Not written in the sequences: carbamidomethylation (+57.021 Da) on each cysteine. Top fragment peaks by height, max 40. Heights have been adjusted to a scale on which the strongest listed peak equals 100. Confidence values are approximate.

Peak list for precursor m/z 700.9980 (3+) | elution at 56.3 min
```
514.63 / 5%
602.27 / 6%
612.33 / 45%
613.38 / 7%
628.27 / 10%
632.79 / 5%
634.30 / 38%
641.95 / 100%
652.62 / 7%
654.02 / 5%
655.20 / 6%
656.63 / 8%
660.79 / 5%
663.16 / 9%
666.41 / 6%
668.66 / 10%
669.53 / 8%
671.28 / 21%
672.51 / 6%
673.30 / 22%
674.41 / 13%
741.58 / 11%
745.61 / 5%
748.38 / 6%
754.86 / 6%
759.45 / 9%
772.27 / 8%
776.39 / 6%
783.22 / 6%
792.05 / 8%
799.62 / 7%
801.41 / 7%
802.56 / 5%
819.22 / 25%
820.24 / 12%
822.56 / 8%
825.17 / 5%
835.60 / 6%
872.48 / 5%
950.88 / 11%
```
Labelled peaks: 612.33 [y6+], 759.45 [y7+], 872.48 [y8+], 641.95 [y12++], 741.58 [y15++], 792.05 [y16++], 835.60 [y17++], 748.38 [b9+], 819.22 [b10+], 822.56 [b18++], 602.27 [b7-H2O+], 673.30 [b8-H2O+], 801.41 [b10-H2O+], 613.38 [y6+ iso1], 820.24 [b10+ iso1]
Sequences that fit: {"[Formyl]-STGSASTAGAPPSELFPGPGER": "long shot, 15%", "STGS[Formyl]ASTAGAPPSELFPGPGER": "long shot, 5%", "S[Formyl]TGSASTAGAPPSELFPGPGER": "long shot, 5%"}
Measured neutral mass: 2099.972 Da

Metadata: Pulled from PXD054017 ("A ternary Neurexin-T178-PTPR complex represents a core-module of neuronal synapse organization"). Species in the dataset: Mus musculus and Rattus norvegicus. Sample conditions: material: brain membrane fraction; treatment: affinity purification with anti-NRX1A; method: Orbitrap Elite, CID top10. Digestion enzyme: trypsin. Precursor fragmentation: CID. MS2 resolution: low (0.5 m/z tolerance).